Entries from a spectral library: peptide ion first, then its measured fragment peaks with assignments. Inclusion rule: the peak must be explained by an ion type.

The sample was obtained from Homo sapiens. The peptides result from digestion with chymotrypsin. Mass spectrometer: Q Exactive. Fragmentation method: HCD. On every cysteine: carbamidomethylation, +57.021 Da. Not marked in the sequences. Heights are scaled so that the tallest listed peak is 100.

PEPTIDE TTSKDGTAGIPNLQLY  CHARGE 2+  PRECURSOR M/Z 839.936
> 1384.7050=12 <b14>
> 1256.6471=14 <b13>
> 1143.5648=12 <b12>
> 932.4673=100 <b10>
> 914.4559=31 <b10-H2O>
> 904.4727=16 <a10>
> 831.4190=6 <prec-NH3++>
> 819.3839=12 <b9>
> 801.3693=5 <b9-H2O>
> 762.3625=10 <b8>
> 749.3990=6 <b15++>
> 747.4027=62 <y6>
> 744.3490=6 <b8-H2O>
> 730.3738=35 <y6-NH3>
> 692.8530=5 <b14++>
> 691.3253=6 <b7>
> 684.3539=6 <b14-H2O++ isotope>
> 683.8514=5 <b14-H2O++>
> 628.8272=11 <b13++>
> 590.2793=4 <b6>
> 572.2861=8 <b12++>
> 566.3294=41 <internal PNLQL>
> 536.3057=4 <y4>
> 533.2555=12 <b5>
> 515.2457=9 <b5-H2O>
> 453.2455=74 <internal PNLQ>
> 423.2244=10 <y3>
> 405.2125=15 <y3-H2O>
> 356.1954=4 <internal NLQ>
> 355.2335=5 <internal LQL>
> 325.1866=38 <internal IPN>
> 295.1651=27 <y2>
> 242.1496=21 <internal LQ>
> 216.1340=7 <internal SK>
> 214.1546=7 <internal LQ-CO>
> 212.1029=42 <internal PN>
> 203.1025=6 <b2>
> 184.1079=4 <internal PN-CO>
> 182.0811=23 <y1>
> 175.1076=5 <a2>
> 136.0758=7 <imm(Y)>
Confidence in the match: almost certain

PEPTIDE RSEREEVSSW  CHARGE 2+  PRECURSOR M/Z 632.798
> 1108.4924=15 <y9>
> 1043.4739=18 <b9-NH3>
> 956.4373=12 <b8-NH3>
> 892.4152=14 <y7>
> 869.4080=18 <b7-NH3>
> 770.3394=17 <b6-NH3>
> 641.3018=5 <b5-NH3>
> 624.2877=100 <prec-NH3++>
> 623.7968=55 <prec-H2O++>
> 530.7541=25 <b9++>
> 522.2442=6 <b9-NH3++>
> 487.2391=11 <b8++>
> 478.7261=6 <b8-NH3++>
> 443.7243=9 <b7++>
> 394.1879=30 <b6++>
> 385.6746=5 <b6-NH3++>
> 379.1620=6 <y3>
> 373.1820=14 <b3>
> 329.6671=11 <b5++>
> 292.1287=30 <y2>
> 205.0971=35 <y1>
> 159.0917=14 <imm(W)>
Confidence in the match: almost certain

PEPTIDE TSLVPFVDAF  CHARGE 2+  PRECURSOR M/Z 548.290
> 859.4556=2 <b8>
> 744.4261=2 <b7>
> 695.3381=20 <y6>
> 677.3287=6 <y6-H2O>
> 645.3604=15 <b6>
> 627.3492=7 <b6-H2O>
> 617.3632=2 <a6>
> 530.2574=19 <internal PFVDA>
> 498.2960=5 <b5>
> 459.2231=92 <internal PFVD>
> 451.2196=4 <y4>
> 433.2066=6 <y4-H2O>
> 401.2390=21 <b4>
> 383.2300=4 <b4-H2O>
> 373.2448=14 <a4>
> 362.1699=6 <internal FVD>
> 352.1505=4 <y3>
> 344.1964=31 <internal VPF>
> 334.1386=3 <y3-H2O>
> 302.1707=59 <b3>
> 300.1912=2 <internal SLV>
> 286.1393=8 <internal VDA>
> 284.1602=90 <b3-H2O>
> 247.1437=3 <internal FV>
> 245.1281=59 <internal PF>
> 237.1232=26 <y2>
> 219.1489=3 <internal FV-CO>
> 217.1334=27 <internal PF-CO>
> 215.1027=12 <internal VD>
> 213.1595=2 <internal LV>
> 201.1235=3 <internal SL>
> 189.0869=18 <b2>
> 187.0712=19 <internal DA>
> 185.1649=7 <internal LV-CO>
> 171.0762=7 <b2-H2O>
> 166.0862=100 <y1>
> 161.0918=7 <a2>
> 159.0763=16 <internal DA-CO>
> 120.0809=74 <imm(F)>
Confidence in the match: almost certain

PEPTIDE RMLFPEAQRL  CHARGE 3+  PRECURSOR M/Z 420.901
> 774.3985=4 <b6>
> 713.3937=30 <y6>
> 616.3407=28 <y5>
> 598.3309=9 <y5-H2O>
> 548.3006=57 <b4>
> 520.3065=30 <a4>
> 487.2983=39 <y4>
> 416.2612=8 <y3>
> 401.2328=46 <b3>
> 373.2373=16 <a3>
> 357.2005=18 <y6++>
> 348.1946=5 <y6-H2O++>
> 288.1490=7 <b2>
> 245.1286=4 <internal FP>
> 227.1025=9 <internal PE>
> 217.1324=4 <internal FP-CO>
> 199.1076=10 <internal PE-CO>
> 132.1019=9 <y1>
> 120.0809=100 <imm(F)>
Confidence in the match: almost certain

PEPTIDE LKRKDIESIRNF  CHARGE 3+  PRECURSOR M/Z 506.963
> 878.4714=17 <y7>
> 765.3880=53 <y6>
> 747.3770=9 <y6-H2O>
> 703.3963=45 <y11++>
> 694.8890=7 <y11-NH3++>
> 677.3998=10 <b11++>
> 641.4105=29 <b5>
> 639.3510=22 <y10++>
> 636.3460=100 <y5>
> 623.4017=4 <b5-H2O>
> 611.8698=4 <b10-NH3++>
> 549.3146=19 <y4>
> 528.3287=6 <internal KRKD>
> 526.3821=7 <b4>
> 500.9595=28 <prec-H2O+++>
> 485.7879=10 <b8++>
> 469.2691=5 <y11+++>
> 442.2715=38 <b7++>
> 436.2301=14 <y3>
> 433.2663=8 <b7-H2O++>
> 377.7501=36 <b6++>
> 321.2081=33 <b5++>
> 312.2028=16 <b5-H2O++>
> 263.6944=5 <b4++>
> 243.1338=4 <internal IE>
> 215.1393=4 <internal IE-CO>
> 201.1233=8 <internal SI>
> 166.0862=17 <y1>
> 120.0810=31 <imm(F)>
Confidence in the match: almost certain